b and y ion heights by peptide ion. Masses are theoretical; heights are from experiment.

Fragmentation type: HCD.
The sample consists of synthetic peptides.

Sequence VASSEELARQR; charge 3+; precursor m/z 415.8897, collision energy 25
> 171.113: 80 (b2)
> 386.725: 20 (y6^2)
> 451.246: 20 (y7^2)
> 494.762: 70 (y8^2)
> 538.278: 1000 (y9^2)
> 573.797: 700 (y10^2)

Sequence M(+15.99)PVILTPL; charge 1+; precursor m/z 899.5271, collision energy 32
> 229.155: 230 (y2)
> 245.095: 500 (b2)
> 330.202: 80 (y3)
> 344.164: 1000 (b3)
> 457.248: 820 (b4)
> 570.332: 450 (b5)
> 671.380: 260 (b6)

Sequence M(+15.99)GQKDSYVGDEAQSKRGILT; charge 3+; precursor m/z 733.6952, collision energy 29
> 120.066: 400 (y1)
> 205.064: 200 (b2)
> 233.150: 400 (y2)
> 333.123: 400 (b3)
> 387.745: 200 (y7^2)
> 413.674: 200 (b7^2)
> 451.775: 200 (y8^2)
> 463.208: 100 (b8^2)
> 487.293: 600 (y9^2)
> 549.232: 400 (b10^2)
> 551.814: 700 (y10^2)
> 559.356: 300 (y5)
> 576.245: 200 (b5)
> 609.328: 200 (y11^2)
> 613.753: 500 (b11^2)
> 637.839: 700 (y12^2)
> 649.272: 200 (b12^2)
> 663.277: 200 (b6)
> 687.373: 200 (y13^2)
> 768.904: 200 (y14^2)
> 774.483: 900 (y7)
> 812.420: 500 (y15^2)
> 826.340: 1000 (b7)
> 869.934: 1000 (y16^2)
> 902.542: 600 (y8)
> 925.408: 400 (b8)
> 933.981: 800 (y17^2)
> 973.579: 700 (y9)
> 983.968: 300 (b18^2)
> 998.011: 100 (y18^2)
> 1026.521: 200 (y19^2)
> 1097.457: 600 (b10)
> 1102.621: 300 (y10)
> 1217.648: 200 (y11)
> 1226.499: 200 (b11)
> 1274.670: 500 (y12)

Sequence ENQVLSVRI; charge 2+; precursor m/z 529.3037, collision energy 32
> 132.102: 60 (y1)
> 244.093: 70 (b2)
> 288.203: 80 (y2)
> 294.197: 10 (y5^2)
> 372.151: 120 (b3)
> 387.271: 80 (y3)
> 471.220: 30 (b4)
> 474.303: 650 (y4)
> 587.388: 1000 (y5)
> 686.456: 430 (y6)
> 814.515: 200 (y7)
> 926.505: 30 (b8)

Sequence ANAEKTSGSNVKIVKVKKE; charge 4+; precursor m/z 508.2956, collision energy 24
> 186.087: 143 (b2)
> 506.307: 143 (y14^3)
> 592.019: 214 (y16^3)
> 615.698: 1000 (y17^3)
> 653.713: 286 (y18^3)

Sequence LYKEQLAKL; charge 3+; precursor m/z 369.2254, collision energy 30
> 132.102: 470 (y1)
> 260.197: 1000 (y2)
> 277.155: 70 (b2)
> 331.234: 620 (y3)
> 415.261: 680 (y7^2)
> 444.318: 240 (y4)
> 496.792: 740 (y8^2)
> 534.292: 60 (b4)
> 572.377: 200 (y5)
> 662.351: 210 (b5)
> 701.419: 990 (y6)
> 829.514: 280 (y7)

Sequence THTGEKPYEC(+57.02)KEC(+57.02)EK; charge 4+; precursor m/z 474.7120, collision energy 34
> 147.113: 420 (y1)
> 239.114: 1000 (b2)
> 340.162: 120 (b3)
> 397.183: 60 (b4)
> 414.842: 270 (y9^3)
> 427.181: 240 (y6^2)
> 436.186: 250 (y3)
> 519.562: 90 (y12^3)
> 526.226: 180 (b5)
> 553.245: 360 (y13^3)
> 565.229: 310 (y4)
> 573.234: 390 (y8^2)
> 598.931: 90 (y14^3)
> 621.760: 590 (y9^2)
> 685.808: 140 (y10^2)
> 693.324: 170 (y5)
> 853.354: 250 (y6)
> 982.397: 220 (y7)
> 1145.460: 110 (y8)
> 1242.513: 90 (y9)

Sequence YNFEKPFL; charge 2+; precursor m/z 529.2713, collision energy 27
> 132.102: 330 (y1)
> 278.114: 810 (b2)
> 279.170: 100 (y2)
> 376.223: 550 (y3)
> 390.718: 40 (y6^2)
> 425.182: 60 (b3)
> 447.740: 40 (y7^2)
> 504.318: 350 (y4)
> 633.361: 310 (y5)
> 780.429: 1000 (y6)
> 894.472: 470 (y7)
> 926.441: 120 (b7)

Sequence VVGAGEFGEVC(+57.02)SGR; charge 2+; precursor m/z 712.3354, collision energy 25
> 175.119: 20 (y1)
> 199.144: 510 (b2)
> 232.140: 70 (y2)
> 256.166: 450 (b3)
> 319.172: 150 (y3)
> 327.203: 240 (b4)
> 384.224: 70 (b5)
> 456.206: 70 (y8^2)
> 479.203: 380 (y4)
> 513.267: 200 (b6)
> 520.727: 20 (y9^2)
> 549.238: 80 (y10^2)
> 578.271: 330 (y5)
> 584.756: 80 (y11^2)
> 613.267: 790 (y12^2)
> 660.335: 140 (b7)
> 662.801: 390 (y13^2)
> 707.314: 180 (y6)
> 717.357: 30 (b8)
> 764.336: 950 (y7)
> 846.399: 70 (b9)
> 911.404: 920 (y8)
> 945.468: 50 (b10)
> 1040.447: 210 (y9)
> 1097.468: 790 (y10)
> 1105.498: 20 (b11)
> 1168.505: 140 (y11)
> 1225.527: 1000 (y12)
> 1324.595: 20 (y13)

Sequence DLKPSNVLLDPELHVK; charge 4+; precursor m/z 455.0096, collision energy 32
> 147.113: 120 (y1)
> 229.118: 270 (b2)
> 246.181: 70 (y2)
> 313.187: 20 (y5^2)
> 328.174: 20 (b6^2)
> 357.213: 50 (b3)
> 361.713: 1000 (y6^2)
> 383.240: 170 (y3)
> 419.227: 130 (y7^2)
> 454.266: 10 (b4)
> 475.769: 30 (y8^2)
> 496.324: 190 (y4)
> 532.311: 20 (y9^2)
> 541.298: 70 (b5)
> 625.367: 180 (y5)
> 655.341: 500 (b6)
> 722.420: 820 (y6)
> 754.409: 250 (b7)
> 837.446: 270 (y7)
> 867.493: 30 (b8)
> 950.531: 60 (y8)

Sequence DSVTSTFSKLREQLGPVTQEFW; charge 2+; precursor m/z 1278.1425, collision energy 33
> 203.066: 296 (b2)
> 205.097: 648 (y1)
> 302.135: 324 (b3)
> 352.166: 761 (y2)
> 403.182: 859 (b4)
> 481.208: 155 (y3)
> 490.214: 56 (b5)
> 591.262: 380 (b6)
> 609.267: 197 (y4)
> 710.314: 296 (y5)
> 738.330: 99 (b7)
> 865.965: 70 (y14^2)
> 873.955: 113 (b16^2)
> 906.436: 352 (y7)
> 909.481: 394 (y15^2)
> 923.489: 394 (b17^2)
> 963.457: 535 (y8)
> 974.013: 268 (b18^2)
> 1038.042: 423 (b19^2)
> 1066.542: 211 (b10)
> 1076.541: 127 (y9)
> 1077.055: 85 (y18^2)
> 1102.563: 1000 (b20^2)
> 1127.579: 127 (y19^2)
> 1176.098: 437 (b21^2)
> 1177.113: 338 (y20^2)
> 1204.600: 99 (y10)
> 1220.629: 113 (y21^2)
> 1222.643: 225 (b11)
> 1351.685: 85 (b12)
> 1479.744: 155 (b13)
> 1489.743: 70 (y12)
> 1592.828: 183 (b14)
> 1602.828: 85 (y13)
> 1649.849: 56 (b15)

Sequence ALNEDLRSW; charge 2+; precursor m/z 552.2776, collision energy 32
> 185.128: 240 (b2)
> 205.097: 50 (y1)
> 292.129: 80 (y2)
> 299.171: 70 (b3)
> 428.214: 10 (b4)
> 448.230: 160 (y3)
> 460.217: 20 (y7^2)
> 561.314: 580 (y4)
> 676.341: 420 (y5)
> 805.384: 320 (y6)
> 812.426: 40 (b7)
> 899.458: 20 (b8)
> 919.427: 1000 (y7)
> 1032.511: 20 (y8)